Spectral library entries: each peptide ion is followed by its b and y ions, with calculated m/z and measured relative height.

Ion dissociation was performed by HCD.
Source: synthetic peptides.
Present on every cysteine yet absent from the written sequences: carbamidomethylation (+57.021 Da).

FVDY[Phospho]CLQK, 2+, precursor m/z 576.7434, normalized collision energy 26
147.11 6 y1
247.14 21 b2
275.17 3 y2
362.17 4 b3
388.26 2 y3
453.67 2 y6(2+)
503.21 11 y7(2+)
548.29 3 y4
765.23 1 b5
791.32 10 y5
878.32 1 b6
906.34 100 y6
1005.41 12 y7

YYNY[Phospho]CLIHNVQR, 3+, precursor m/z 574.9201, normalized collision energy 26
175.12 3 y1
303.18 2 y2
327.13 8 b2
327.18 5 y5(2+)
383.72 2 y6(2+)
402.25 2 y3
441.18 1 b3
516.29 8 y4
520.28 5 y8(2+)
641.79 15 y9(2+)
653.35 14 y5
698.81 100 y10(2+)
766.43 3 y6
780.34 38 y11(2+)
844.24 1 b5
879.52 1 y7
957.32 1 b6
1039.55 1 y8

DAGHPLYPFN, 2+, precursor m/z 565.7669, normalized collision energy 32
133.06 76 y1
187.07 1 b2
280.13 18 y2
377.18 43 y3
377.68 5 b7(2+)
381.15 52 b4
426.21 12 b8(2+)
478.20 8 b5
540.25 3 y4
591.29 33 b6
754.35 100 b7
851.40 3 b8
998.47 11 b9

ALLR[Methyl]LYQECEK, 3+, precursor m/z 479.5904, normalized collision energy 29
147.11 4 y1
185.13 8 b2
276.16 2 y2
436.19 6 y3
468.33 3 b4
565.23 7 y4
570.28 8 y8(2+)
581.31 1 b9(2+)
581.41 3 b5
626.82 100 y9(2+)
683.36 22 y10(2+)
693.29 6 y5
744.48 4 b6
856.35 3 y6
969.43 2 y7

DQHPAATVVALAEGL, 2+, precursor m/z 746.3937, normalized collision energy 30
132.10 18 y1
189.12 18 y2
244.09 2 b2
318.17 12 y3
381.15 14 b3
389.20 12 y4
410.70 14 b8(2+)
460.24 59 b9(2+)
495.75 100 b10(2+)
502.29 6 y5
549.24 4 b5
552.30 32 b11(2+)
573.32 3 y6
587.81 11 b12(2+)
620.28 9 b6
672.39 2 y7
721.33 10 b7
820.39 30 b8
919.46 34 b9
990.50 84 b10
1103.58 22 b11
1174.62 14 b12
1303.66 2 b13

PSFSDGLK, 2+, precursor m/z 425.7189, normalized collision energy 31
147.11 24 y1
185.09 18 b2
260.20 5 y2
317.22 29 y3
332.16 1 b3
432.25 7 y4
519.28 21 y5
534.22 4 b5
591.24 2 b6
666.35 41 y6
753.38 100 y7

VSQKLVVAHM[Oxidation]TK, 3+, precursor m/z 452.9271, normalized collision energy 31
147.11 12 y1
187.11 21 b2
248.16 14 y2
266.63 25 y4(2+)
278.68 2 b5(2+)
302.15 22 y5(2+)
315.17 5 b3
351.68 17 y6(2+)
395.20 49 y3
401.22 5 y7(2+)
443.26 17 b4
457.76 11 y8(2+)
481.79 6 b9(2+)
521.81 47 y9(2+)
532.25 76 y4
556.35 68 b5
585.84 10 y10(2+)
603.29 100 y5
605.83 2 b11(2+)
629.35 77 y11(2+)
655.41 63 b6
702.36 81 y6
754.48 7 b7
801.43 57 y7
825.52 4 b8
914.51 50 y8
1042.61 14 y9

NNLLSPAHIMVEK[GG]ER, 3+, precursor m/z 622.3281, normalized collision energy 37
175.12 18 y1
229.09 51 b2
304.16 4 y2
342.18 21 b3
546.30 12 y3
578.30 30 y8(2+)
613.82 4 y9(2+)
662.35 22 y10(2+)
675.34 16 y4
705.86 18 y11(2+)
762.40 5 y12(2+)
774.41 30 y5
818.95 2 y13(2+)
905.45 100 y6
1018.53 61 y7
1155.59 16 y8
1226.63 12 y9
1323.68 8 y10
1410.72 3 y11

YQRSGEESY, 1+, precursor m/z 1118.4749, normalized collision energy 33
182.08 4 y1
292.13 15 b2
448.23 16 b3
535.26 6 b4
721.33 26 b6
827.35 9 y7
850.37 35 b7
937.40 10 b8
955.41 100 y8

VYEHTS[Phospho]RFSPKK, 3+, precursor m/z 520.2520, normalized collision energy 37
147.11 100 y1
263.14 72 b2
275.21 20 y2
372.26 98 y3
515.76 14 y8(2+)
584.29 34 y9(2+)
648.81 20 y10(2+)
730.34 23 y11(2+)
929.46 14 y7
1030.51 15 y8

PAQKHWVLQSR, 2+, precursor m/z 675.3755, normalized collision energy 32
169.10 11 b2
175.12 9 y1
262.15 5 y2
297.16 38 b3
390.21 9 y3
425.25 16 b4
463.25 16 y7(2+)
503.29 20 y4
527.30 5 y8(2+)
562.31 4 b5
591.33 9 y9(2+)
602.36 29 y5
626.85 22 y10(2+)
748.39 7 b6
788.44 76 y6
847.46 7 b7
925.50 100 y7
960.54 4 b8
1053.60 25 y8
1088.60 2 b9
1181.65 5 y9
1252.69 4 y10

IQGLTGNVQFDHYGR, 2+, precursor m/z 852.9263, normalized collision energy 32
175.12 9 y1
232.14 29 y2
242.15 61 b2
299.17 100 b3
395.20 26 y3
412.26 8 b4
461.71 2 y7(2+)
513.30 2 b5
532.26 91 y4
568.27 2 y9(2+)
596.78 7 y10(2+)
647.29 37 y5
684.37 3 b7
703.84 3 y12(2+)
732.35 19 y13(2+)
783.44 4 b8
794.36 32 y6
796.38 10 y14(2+)
922.42 46 y7
1021.48 20 y8
1135.53 14 y9
1173.59 1 b11
1192.55 51 y10
1293.60 62 y11
1310.65 2 b12
1406.68 7 y12
1463.70 49 y13
1473.71 2 b13

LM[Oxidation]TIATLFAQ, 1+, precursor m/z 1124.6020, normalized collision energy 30
147.08 39 y1
218.11 25 y2
261.13 70 b2
362.17 100 b3
365.18 23 y3
475.26 48 b4
478.27 13 y4
546.30 32 b5
647.34 43 b6
760.43 16 b7

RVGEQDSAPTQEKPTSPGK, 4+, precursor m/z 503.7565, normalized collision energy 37
147.11 11 y1
204.13 13 y2
221.62 2 b4(2+)
256.18 30 b2
285.65 5 b5(2+)
293.66 5 y6(2+)
301.19 62 y3
313.20 25 b3
343.17 4 b6(2+)
386.68 5 b7(2+)
388.22 16 y4
390.54 16 y11(3+)
442.24 80 b4
486.26 7 y9(2+)
489.27 5 y5
536.79 33 y10(2+)
570.30 30 b5
585.31 100 y11(2+)
586.32 79 y6
620.83 14 y12(2+)
664.35 5 y13(2+)
685.33 44 b6
714.41 18 y7
721.86 3 y14(2+)
772.36 20 b7
843.46 18 y8
971.52 10 y9
1072.56 12 y10
1169.62 5 y11